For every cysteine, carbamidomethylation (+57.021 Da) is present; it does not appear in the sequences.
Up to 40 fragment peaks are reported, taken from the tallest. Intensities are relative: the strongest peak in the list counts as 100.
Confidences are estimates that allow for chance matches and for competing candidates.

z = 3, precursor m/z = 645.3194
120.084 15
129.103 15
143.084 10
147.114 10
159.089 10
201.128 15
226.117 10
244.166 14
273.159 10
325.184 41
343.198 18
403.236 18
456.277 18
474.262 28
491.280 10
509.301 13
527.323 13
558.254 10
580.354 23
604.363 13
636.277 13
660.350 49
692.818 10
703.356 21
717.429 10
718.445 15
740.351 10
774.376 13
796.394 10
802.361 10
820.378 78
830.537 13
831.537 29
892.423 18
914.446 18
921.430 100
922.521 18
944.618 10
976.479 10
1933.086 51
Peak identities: {"b2": 143.08, "W immonium": 159.09, "b3-18": 226.12, "b4-18": 325.18, "b4": 343.20, "y3": 403.24, "b5": 456.28, "y4": 474.26, "b6-18": 509.30, "b6": 527.32, "b7-18": 580.35, "y5": 660.35, "y14^2+": 796.39, "y6-18": 802.36, "y6": 820.38, "b10": 914.45, "y7": 921.43}
Peptide matches:
#1 AATVIAASDNVTCWALDR: secure, 99%
PTMs: only the fixed ones
Formula: C82H132N24O28S
Theoretical neutral mass: 1932.9364 Da
Cleavages seen: 10 of 17
Precursor neutral mass: 1932.936 Da
Order not fixed by the main ion series: T3-V4, A7-N10, L16-R18

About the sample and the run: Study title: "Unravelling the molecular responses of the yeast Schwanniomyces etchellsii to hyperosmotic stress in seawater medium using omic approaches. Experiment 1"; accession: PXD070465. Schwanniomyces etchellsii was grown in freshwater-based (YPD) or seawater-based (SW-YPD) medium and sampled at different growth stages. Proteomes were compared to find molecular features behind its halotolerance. Experimental condition: organism: Schwanniomyces etchellsii; strain: CECT 11406; material: yeast cells. The digesting enzyme was trypsin. Data acquired on TripleTOF 6600+.